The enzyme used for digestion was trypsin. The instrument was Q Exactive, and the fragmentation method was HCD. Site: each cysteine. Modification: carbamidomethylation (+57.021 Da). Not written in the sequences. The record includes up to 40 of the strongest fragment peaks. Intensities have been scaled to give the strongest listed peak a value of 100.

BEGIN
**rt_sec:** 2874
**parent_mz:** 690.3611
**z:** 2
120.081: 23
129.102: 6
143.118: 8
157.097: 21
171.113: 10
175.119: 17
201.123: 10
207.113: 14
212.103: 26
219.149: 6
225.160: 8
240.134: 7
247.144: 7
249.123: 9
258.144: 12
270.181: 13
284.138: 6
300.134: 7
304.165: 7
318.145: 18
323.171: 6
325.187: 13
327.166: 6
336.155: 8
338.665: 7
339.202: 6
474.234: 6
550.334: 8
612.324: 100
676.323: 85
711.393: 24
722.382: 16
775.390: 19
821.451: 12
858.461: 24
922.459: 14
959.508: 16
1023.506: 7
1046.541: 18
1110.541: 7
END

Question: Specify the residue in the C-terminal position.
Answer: R (arginine).

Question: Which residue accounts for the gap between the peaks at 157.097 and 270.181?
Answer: Observed 113.084, residue mass 113.084, matched to leucine or isoleucine (L/I).

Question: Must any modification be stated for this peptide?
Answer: Affirmative: oxidation on M11.

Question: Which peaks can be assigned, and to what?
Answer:
immonium F	120.081
a2	129.102
GL-CO internal	143.118
b2	157.097
GL internal	171.113
y1	175.119
LS internal	201.123
FV-CO internal	219.149
GLS-H2O internal	240.134
FV internal	247.144
TF internal	249.123
GLS internal	258.144
b3	270.181
PW internal	284.138
STF-H2O internal	318.145
STF internal	336.155
b4-H2O	339.202
y5-CH4SO	612.324
y5	676.323
y6-CH4SO	711.393
y6	775.390
y7-CH4SO	858.461
y7	922.459
y8-CH4SO	959.508
y8	1023.506
y9-CH4SO	1046.541
y9	1110.541

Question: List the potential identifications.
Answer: VGLSTFVPWAM(ox)R (high, 99%)

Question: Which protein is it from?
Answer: Bacterial extracellular solute-binding protein (VSAL_II0445, B6ER69), residues 39 to 50.

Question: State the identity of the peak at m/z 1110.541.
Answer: m/z 1110.541 represents y9, namely the last 9 residues (STFVPWAMR), charge 1+.